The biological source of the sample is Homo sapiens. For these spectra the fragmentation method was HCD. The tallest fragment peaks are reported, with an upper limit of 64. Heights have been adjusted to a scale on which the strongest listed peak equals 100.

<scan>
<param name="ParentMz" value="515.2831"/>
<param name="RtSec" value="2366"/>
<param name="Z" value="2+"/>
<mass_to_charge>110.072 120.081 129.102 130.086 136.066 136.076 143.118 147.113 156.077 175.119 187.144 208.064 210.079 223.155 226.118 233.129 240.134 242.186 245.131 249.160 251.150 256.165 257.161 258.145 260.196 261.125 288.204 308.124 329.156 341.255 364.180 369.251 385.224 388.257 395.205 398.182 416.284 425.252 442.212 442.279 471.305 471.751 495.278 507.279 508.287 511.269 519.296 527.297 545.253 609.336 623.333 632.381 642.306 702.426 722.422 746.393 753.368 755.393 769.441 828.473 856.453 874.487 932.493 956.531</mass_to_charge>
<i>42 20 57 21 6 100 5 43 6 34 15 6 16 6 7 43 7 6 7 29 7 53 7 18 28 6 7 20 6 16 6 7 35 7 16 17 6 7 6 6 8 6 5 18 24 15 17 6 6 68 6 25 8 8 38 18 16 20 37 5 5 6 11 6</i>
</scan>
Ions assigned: 147.113 (y1); 388.257 (y3); 519.296 (y4); 632.381 (y5); 769.441 (y6); 385.224 (y6++); 261.125 (b2); 398.182 (b3); 511.269 (b4); 642.306 (b5); 755.393 (b6); 129.102 (y1-H2O); 130.086 (y1-NH3); 257.161 (y2-H2O); 258.145 (y2-NH3); 233.129 (a2); 223.155 (internal HL-CO); 245.131 (internal LM); 251.150 (internal HL); 495.278 (internal HLML); 545.253 (internal YHLM); 110.072 (imm. H); 136.076 (imm. Y)
Suggested sequence: PYHLMLQK - 0.99
Modifications: none
Molecular formula: C48H76N12O11S
Theoretical neutral mass: 1028.5477 Da
Precursor error: +3.8 ppm
Intensity explained: 48%
Cleavages seen: 6 of 7
From protein: E3 ubiquitin-protein ligase HUWE1 (HUWE1, Q7Z6Z7)
Position in protein: 1149-1156
Measured neutral mass: 1028.552 Da